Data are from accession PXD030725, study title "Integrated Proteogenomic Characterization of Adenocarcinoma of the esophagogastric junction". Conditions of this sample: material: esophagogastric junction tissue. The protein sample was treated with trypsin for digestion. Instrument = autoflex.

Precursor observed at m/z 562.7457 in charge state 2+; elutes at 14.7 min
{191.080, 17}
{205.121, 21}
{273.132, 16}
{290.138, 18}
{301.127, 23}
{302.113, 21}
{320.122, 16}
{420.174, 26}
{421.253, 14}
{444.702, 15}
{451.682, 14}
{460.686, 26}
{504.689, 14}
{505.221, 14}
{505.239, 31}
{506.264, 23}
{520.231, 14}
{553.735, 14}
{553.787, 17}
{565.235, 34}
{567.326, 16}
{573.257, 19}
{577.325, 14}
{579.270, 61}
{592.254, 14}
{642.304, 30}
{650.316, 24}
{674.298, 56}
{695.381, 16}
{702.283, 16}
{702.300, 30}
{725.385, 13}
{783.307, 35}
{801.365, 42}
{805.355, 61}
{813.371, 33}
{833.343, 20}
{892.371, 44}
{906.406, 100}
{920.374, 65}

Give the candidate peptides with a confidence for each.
{"SMTYHYHVS": "firm, 99%"}

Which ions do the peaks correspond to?
y7 = 906.406; b7 = 920.374; y6 = 805.355; a7 = 892.371; b6 = 783.307; TYHY internal = 565.235; y4 = 505.239; y5 = 642.304; b7(2+) = 460.686; YH internal = 301.127; y2 = 205.121; b3-H2O = 302.113; b3 = 320.122; YH-CO internal = 273.132; y7-H2O(2+) = 444.702; b7-H2O(2+) = 451.682; parent-H2O(2+) = 553.735